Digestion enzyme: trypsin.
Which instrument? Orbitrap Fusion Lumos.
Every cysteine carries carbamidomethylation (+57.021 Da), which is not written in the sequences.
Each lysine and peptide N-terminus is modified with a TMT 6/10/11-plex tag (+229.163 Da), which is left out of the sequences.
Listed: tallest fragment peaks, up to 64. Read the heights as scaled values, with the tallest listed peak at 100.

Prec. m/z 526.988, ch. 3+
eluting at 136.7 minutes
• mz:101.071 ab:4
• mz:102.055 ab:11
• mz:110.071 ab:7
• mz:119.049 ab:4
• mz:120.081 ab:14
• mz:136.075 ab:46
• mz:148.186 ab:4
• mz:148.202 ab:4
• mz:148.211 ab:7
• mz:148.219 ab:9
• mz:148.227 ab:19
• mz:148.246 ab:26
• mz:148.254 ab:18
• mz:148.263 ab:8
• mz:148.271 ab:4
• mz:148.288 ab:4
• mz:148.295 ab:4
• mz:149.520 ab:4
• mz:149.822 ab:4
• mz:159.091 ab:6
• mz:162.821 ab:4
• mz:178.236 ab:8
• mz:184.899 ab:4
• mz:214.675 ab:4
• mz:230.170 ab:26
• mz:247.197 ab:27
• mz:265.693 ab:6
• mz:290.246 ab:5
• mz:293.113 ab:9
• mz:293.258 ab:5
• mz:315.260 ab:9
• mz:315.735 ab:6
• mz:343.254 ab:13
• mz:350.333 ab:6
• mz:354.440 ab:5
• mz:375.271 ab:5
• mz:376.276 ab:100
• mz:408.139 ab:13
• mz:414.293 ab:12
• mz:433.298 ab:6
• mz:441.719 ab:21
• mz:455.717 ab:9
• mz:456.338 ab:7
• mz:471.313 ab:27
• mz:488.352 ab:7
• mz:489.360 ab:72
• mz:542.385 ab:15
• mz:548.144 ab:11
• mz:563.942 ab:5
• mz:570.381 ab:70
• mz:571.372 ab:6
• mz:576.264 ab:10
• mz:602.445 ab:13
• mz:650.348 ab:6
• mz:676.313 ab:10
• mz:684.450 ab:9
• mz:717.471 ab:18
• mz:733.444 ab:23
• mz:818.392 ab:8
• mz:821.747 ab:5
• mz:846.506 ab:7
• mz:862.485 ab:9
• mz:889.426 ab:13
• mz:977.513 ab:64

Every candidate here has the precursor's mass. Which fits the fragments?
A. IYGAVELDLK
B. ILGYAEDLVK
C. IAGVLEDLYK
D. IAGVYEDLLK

The answer is IAGVYEDLLK, option D.

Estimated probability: 99%
Peaks accounted for:
376.276 → y1
489.360 → y2
602.445 → y3
717.471 → y4
846.506 → y5
343.254 → b1
414.293 → b2
471.313 → b3
570.381 → b4
733.444 → b5
862.485 → b6
977.513 → b7
315.260 → a1
542.385 → a4
293.113 → YE internal
408.139 → YED internal
102.055 → immonium E
136.075 → immonium Y
230.170 → whole tag